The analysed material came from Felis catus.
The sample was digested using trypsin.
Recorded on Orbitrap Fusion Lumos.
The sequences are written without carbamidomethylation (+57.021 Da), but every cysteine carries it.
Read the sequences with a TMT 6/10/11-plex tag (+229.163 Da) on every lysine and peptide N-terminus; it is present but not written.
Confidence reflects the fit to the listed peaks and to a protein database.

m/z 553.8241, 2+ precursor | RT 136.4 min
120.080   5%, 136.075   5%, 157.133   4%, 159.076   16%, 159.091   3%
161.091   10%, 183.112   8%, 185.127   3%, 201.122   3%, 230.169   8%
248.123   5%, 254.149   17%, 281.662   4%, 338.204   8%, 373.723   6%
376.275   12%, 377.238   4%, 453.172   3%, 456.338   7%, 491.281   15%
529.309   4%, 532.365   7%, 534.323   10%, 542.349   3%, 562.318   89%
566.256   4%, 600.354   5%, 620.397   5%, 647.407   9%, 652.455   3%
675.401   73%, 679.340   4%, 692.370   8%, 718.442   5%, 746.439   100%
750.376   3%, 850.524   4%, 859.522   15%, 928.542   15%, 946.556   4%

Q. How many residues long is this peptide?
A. Residues: 9.

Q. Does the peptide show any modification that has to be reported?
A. No, there is none to report.

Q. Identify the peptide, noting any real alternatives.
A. FNAIALSAA (prob. 0.99)

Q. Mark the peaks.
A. 161.091 [y2]; 248.123 [y3]; 377.238 [b1]; 491.281 [b2]; 562.318 [b3]; 675.401 [b4]; 746.439 [b5]; 859.522 [b6]; 946.556 [b7]; 928.542 [b7-H2O]; 534.323 [a3]; 647.407 [a4]; 718.442 [a5]; 157.133 [internal AI-CO]; 159.076 [internal SA]; 183.112 [internal LS-H2O]; 185.127 [internal AI]; 201.122 [internal LS]; 120.080 [F immonium]; 230.169 [tag ion]